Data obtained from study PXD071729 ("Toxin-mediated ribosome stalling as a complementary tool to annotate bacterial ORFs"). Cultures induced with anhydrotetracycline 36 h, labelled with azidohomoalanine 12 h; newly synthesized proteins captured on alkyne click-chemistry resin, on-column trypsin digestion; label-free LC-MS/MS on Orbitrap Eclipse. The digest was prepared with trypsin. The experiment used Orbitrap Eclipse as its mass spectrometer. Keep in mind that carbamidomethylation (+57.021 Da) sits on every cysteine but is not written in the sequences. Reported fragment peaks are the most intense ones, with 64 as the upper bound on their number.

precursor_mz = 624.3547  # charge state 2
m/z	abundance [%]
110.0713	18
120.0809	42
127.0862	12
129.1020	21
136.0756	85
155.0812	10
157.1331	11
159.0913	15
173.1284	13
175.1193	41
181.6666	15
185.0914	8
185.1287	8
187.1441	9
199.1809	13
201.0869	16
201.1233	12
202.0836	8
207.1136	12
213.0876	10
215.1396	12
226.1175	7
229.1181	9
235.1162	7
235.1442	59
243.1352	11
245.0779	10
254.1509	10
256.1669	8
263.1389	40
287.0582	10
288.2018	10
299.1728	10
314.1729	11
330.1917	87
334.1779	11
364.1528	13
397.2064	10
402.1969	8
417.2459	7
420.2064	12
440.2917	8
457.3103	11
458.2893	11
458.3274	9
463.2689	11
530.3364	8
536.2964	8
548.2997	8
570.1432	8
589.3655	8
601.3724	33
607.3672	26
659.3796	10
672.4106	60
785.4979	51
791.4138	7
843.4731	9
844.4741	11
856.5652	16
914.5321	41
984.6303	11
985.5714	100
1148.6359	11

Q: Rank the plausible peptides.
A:
- VYAELAALLER (prob. 0.99)

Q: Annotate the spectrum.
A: 136.0756 (immonium Y), 157.1331 (int. LA-CO), 175.1193 (y1), 185.1287 (int. LA), 201.0869 (int. AE), 215.1396 (int. EL-CO), 235.1442 (a2), 243.1352 (int. EL), 256.1669 (int. LAA), 263.1389 (b2), 314.1729 (int. AEL), 334.1779 (b3), 364.1528 (int. YAE), 417.2459 (y3), 530.3364 (y4), 601.3724 (y5), 672.4106 (y6), 785.4979 (y7), 914.5321 (y8), 985.5714 (y9), 1148.6359 (y10)

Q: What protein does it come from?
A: Acetolactate synthase large subunit IlvG (ilvG, P9WG39), residues 368 to 378.

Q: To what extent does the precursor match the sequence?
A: Calculated m/z: 624.3533; error: +2.2 ppm.

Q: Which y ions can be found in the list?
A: y1, y3, y4, y5, y6, y7, y8, y9 and y10.

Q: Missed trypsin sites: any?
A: There are none.